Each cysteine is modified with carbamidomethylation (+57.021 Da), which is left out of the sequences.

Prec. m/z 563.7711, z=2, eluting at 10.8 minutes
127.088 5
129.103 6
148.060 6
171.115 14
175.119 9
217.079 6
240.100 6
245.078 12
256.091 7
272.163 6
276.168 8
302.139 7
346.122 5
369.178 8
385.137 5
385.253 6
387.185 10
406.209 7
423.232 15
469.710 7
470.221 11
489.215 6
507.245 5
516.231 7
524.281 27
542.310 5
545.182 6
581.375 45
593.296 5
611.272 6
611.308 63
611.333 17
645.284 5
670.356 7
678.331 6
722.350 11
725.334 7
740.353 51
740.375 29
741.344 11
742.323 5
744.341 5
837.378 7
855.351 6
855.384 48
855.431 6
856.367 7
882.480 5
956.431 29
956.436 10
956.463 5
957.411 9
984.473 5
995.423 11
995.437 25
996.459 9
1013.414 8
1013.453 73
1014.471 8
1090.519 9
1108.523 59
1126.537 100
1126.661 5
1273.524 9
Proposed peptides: {"LGTDESTFTR": "firm"}
Modifications: none
Theoretical neutral mass: 1125.5302 Da
Error: -2.3 ppm
Bond coverage: 9 of 9
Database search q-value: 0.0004
Stretches of unproven order: none
Fragment annotation: 171.115 b2, 175.119 y1, 245.078 int(DE), 272.163 b3, 276.168 y2, 346.122 int(TDE), 369.178 b4-H2O, 387.185 b4, 406.209 y3-NH3, 423.232 y3, 469.710 y8-H2O 2+, 516.231 b5, 524.281 y4, 593.296 y5-H2O, 611.308 y5, 722.350 y6-H2O, 740.353 y6, 837.378 y7-H2O, 855.384 y7, 956.431 y8, 995.437 y9-H2O, 1013.453 y9, 1126.537 precursor

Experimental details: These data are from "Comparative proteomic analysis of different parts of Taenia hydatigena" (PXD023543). Species sampled: Taenia hydatigena. Digestion was done with trypsin. Run on TripleTOF 5600.